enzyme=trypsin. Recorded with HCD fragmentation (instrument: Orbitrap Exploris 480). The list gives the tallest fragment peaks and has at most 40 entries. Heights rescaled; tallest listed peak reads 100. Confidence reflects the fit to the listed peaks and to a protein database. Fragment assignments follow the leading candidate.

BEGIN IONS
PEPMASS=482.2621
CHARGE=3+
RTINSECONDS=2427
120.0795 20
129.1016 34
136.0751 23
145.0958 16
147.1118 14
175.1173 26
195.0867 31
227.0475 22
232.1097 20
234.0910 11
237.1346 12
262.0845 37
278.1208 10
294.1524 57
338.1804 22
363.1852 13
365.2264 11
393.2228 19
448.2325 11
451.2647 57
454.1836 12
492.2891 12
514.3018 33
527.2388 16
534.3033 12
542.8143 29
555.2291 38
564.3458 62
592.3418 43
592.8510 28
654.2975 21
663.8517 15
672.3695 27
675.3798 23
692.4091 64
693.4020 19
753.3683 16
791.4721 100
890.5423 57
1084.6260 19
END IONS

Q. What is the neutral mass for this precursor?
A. Applying (m/z − 1.00728) × 3 yields 1443.764 Da.

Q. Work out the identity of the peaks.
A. {"136.08": "imm Y", "175.12": "y1", "195.09": "internal GH", "234.09": "a2", "237.13": "internal HV", "262.08": "b2", "278.12": "b5++", "294.15": "internal VGH", "338.18": "y2", "393.22": "internal VGHV", "451.26": "y3", "454.18": "internal C(cam)VGH", "514.30": "y8++", "527.24": "a5", "534.30": "y9-NH3++", "542.81": "y9++", "555.23": "b5", "564.35": "y4", "592.34": "y10++", "654.30": "b6", "663.85": "y11-NH3++", "672.37": "y11++", "675.38": "y5-NH3", "692.41": "y5", "753.37": "b7", "791.47": "y6", "890.54": "y7", "1084.63": "y9"}

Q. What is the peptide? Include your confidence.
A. {"TC(cam)VGHVVQLLYR": 0.99}